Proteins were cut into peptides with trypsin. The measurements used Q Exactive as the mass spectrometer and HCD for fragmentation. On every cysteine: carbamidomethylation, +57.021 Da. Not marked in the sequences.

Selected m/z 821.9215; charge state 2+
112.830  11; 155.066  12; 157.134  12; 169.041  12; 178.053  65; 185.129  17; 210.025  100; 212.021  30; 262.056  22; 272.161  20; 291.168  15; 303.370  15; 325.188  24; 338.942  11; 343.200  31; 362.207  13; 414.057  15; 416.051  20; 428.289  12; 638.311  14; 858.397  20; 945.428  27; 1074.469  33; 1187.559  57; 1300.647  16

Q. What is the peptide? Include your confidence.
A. IASAILESGYEFASGK (near certain, 99%)

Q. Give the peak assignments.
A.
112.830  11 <n/a>; 155.066  12 <n/a>; 157.134  12 <a2>; 169.041  12 <n/a>; 178.053  65 <n/a>; 185.129  17 <b2>; 210.025  100 <n/a>; 212.021  30 <n/a>; 262.056  22 <n/a>; 272.161  20 <b3>; 291.168  15 <y3>; 303.370  15 <n/a>; 325.188  24 <b4-H2O>; 338.942  11 <n/a>; 343.200  31 <b4>; 362.207  13 <y4>; 414.057  15 <n/a>; 416.051  20 <n/a>; 428.289  12 <n/a>; 638.311  14 <y6>; 858.397  20 <y8>; 945.428  27 <y9>; 1074.469  33 <y10>; 1187.559  57 <y11>; 1300.647  16 <y12>

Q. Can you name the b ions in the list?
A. b2, b3 and b4.

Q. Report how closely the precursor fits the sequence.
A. A theoretical m/z of 821.9198 puts the error at +2.1 ppm.

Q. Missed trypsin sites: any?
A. Count: 0.